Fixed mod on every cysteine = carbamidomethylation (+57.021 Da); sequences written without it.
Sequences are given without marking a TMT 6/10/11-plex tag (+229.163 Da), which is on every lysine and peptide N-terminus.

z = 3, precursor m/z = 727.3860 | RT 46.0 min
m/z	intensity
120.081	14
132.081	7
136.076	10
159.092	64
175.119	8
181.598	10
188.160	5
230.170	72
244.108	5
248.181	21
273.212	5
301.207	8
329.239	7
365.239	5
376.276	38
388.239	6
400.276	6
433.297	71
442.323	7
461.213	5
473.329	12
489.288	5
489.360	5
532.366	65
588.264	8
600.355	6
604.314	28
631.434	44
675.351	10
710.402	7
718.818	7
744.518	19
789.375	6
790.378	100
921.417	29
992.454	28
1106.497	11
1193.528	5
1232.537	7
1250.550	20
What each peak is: 376.276 is y1 +K; 433.297 is y2 +G; 532.366 is y3 +V; 631.434 is y4 +V; 744.518 is y5 +L; 388.239 is b2 +SA; 489.288 is b3 +T; 604.314 is b4 +D; 675.351 is b5 +A; 790.378 is b6 +D; 921.417 is b7 +M; 992.454 is b8 +A; 1106.497 is b9 +N; 1193.528 is b10 +S; 1250.550 is b11 +G; 1232.537 is b11-18; 244.108 is internal GW; 159.092 is imm. W; 230.170 is cleaved tag
Interpretation: SATDADMANSGWLVVGK
Match confidence: 99%
Modified residues: only the fixed ones
Error: +0.6 ppm
Backbone bonds with an ion: 15 of 16
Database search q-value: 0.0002
Observed mass: 2179.136 Da
Order not fixed by the main ion series: S1-A2

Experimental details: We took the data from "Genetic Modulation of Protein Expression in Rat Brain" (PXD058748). The sample analysed here came from Rattus norvegicus. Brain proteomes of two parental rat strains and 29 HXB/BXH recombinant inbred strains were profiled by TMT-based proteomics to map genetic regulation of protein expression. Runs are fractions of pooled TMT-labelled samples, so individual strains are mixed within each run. Experimental condition: material: whole brain. Protease for the digest: trypsin. How were the spectra acquired? On Orbitrap Fusion, using HCD.